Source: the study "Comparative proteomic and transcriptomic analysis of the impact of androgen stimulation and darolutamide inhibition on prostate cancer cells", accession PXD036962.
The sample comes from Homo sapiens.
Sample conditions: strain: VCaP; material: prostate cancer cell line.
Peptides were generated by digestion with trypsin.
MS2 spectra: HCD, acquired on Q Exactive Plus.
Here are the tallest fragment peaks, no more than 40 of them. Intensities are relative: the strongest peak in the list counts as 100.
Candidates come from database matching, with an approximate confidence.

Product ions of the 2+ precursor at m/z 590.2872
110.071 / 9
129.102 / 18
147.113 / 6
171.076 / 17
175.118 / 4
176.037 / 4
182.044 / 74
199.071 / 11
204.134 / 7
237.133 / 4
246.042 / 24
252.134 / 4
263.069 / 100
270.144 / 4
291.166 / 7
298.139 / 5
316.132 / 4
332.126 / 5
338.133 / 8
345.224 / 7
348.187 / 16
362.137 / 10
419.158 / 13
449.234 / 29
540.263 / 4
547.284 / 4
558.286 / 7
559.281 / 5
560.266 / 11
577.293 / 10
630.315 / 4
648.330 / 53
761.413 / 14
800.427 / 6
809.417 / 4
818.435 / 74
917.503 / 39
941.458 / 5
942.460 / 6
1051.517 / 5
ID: DM[Oxidation]VGIAQTGSGK (confidence 99%)
Formula: C47H82N14O19S
Calculated mass: 1178.5601 Da
Matched intensity: 69%
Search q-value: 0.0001
Protein match: Probable ATP-dependent RNA helicase DDX17 (DDX17, Q92841)
Location: 210-221
Species: Homo sapiens
Measured neutral mass: 1178.560 Da
Order taken from the database: D1-M2
Fragment ions:
- 147.113: y1 +K
- 204.134: y2 +G
- 291.166: y3 +S
- 348.187: y4 +G
- 449.234: y5 +T
- 577.293: y6 +Q
- 648.330: y7 +A
- 761.413: y8 +I
- 818.435: y9 +G
- 917.503: y10 +V
- 263.069: b2 +DM[Oxidation]
- 362.137: b3 +V
- 419.158: b4 +G
- 129.102: y1-H2O
- 559.281: y6-H2O
- 560.266: y6-NH3
- 630.315: y7-H2O
- 800.427: y9-H2O
- 199.071: b2-CH4SO
- 298.139: b3-CH4SO
- 558.286: p-CH4SO++